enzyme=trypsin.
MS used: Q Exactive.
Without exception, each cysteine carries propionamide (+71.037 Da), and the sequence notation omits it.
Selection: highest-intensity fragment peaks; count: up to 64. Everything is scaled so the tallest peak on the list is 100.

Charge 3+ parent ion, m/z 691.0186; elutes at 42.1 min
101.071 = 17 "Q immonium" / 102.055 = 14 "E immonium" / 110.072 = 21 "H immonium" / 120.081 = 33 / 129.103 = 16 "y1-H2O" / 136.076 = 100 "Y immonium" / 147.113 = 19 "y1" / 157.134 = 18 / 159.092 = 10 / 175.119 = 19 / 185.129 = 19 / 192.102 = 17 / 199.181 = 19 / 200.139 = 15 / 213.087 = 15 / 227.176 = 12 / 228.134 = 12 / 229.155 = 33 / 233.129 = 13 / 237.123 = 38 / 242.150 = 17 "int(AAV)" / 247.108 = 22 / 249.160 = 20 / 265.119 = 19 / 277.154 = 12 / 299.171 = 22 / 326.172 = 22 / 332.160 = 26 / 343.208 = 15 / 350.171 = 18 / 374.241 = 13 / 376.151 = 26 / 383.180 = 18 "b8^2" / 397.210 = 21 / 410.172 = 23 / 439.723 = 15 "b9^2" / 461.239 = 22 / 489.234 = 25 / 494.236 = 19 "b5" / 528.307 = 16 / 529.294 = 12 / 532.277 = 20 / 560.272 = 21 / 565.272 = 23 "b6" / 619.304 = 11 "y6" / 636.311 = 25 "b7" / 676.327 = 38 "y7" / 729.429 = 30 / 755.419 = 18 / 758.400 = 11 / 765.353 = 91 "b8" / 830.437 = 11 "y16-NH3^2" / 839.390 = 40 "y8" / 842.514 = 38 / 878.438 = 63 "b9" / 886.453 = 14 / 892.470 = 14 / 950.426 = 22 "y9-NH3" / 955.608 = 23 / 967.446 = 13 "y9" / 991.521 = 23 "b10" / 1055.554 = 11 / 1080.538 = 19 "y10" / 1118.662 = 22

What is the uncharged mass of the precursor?
It comes to 2070.034 Da, via (m/z − 1.00728) × 3.

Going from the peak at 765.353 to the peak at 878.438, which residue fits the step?
Spacing 113.085 -> leucine or isoleucine (L/I), residue mass 113.084.

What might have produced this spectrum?
HDAAVAAEIIIQYGGSVNDK
Est. probability: 99%
Likely co-fragmented peptide: YTYLINQLNIK (2+, m/z 691.89): 265.119 = b2, 374.241 = y3, 729.429 = y6, 842.514 = y7, 1118.662 = y9